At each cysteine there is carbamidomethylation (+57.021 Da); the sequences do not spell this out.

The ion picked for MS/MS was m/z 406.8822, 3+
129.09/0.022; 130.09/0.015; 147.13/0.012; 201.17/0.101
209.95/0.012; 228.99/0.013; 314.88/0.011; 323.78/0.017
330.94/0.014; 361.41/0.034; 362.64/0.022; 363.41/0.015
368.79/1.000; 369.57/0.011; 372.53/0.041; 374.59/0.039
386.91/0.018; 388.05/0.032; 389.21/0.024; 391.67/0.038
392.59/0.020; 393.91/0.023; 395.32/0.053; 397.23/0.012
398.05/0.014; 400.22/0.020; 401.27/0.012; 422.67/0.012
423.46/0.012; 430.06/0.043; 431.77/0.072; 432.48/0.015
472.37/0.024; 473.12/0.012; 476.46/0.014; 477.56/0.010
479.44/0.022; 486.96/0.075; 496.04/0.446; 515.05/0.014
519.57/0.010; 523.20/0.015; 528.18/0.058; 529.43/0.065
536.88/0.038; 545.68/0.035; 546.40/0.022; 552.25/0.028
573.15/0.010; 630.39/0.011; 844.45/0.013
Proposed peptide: DIKDRDDLTK
Conf.: high
PTMs: none | Theoretical neutral mass: 1217.6252 Da | Intensity explained: 66% | Cleavages seen: 7 of 9 | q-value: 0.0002 | Protein's organism: Verticillium longisporum | Observed mass: 1217.625 Da
Peak annotations:
  129.09 y1-H2O
  201.17 a2
  361.41 y3
  368.79 y9^3
  372.53 b6^2
  431.77 y7^2
  472.37 b4
  496.04 y8^2
  536.88 b9^2
  552.25 y9^2

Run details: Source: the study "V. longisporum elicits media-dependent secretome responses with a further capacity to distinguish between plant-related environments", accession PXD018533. Biological source: Verticillium longisporum. The study compares the secreted proteins (exoproteome) of the vascular plant pathogen Verticillium longisporum grown in different media, including non-plant media, pectin-rich simulated xylem medium and xylem sap extracted from Brassica napus. Pre-grown mycelium was shifted into each medium for four days, and supernatant proteins were analysed by gel-based label-free LC-MS/MS. The digestion used trypsin. Spectra from LTQ Orbitrap Velos, fragmentation method CID. Fragments were measured at unit resolution, so match them within 0.5 m/z.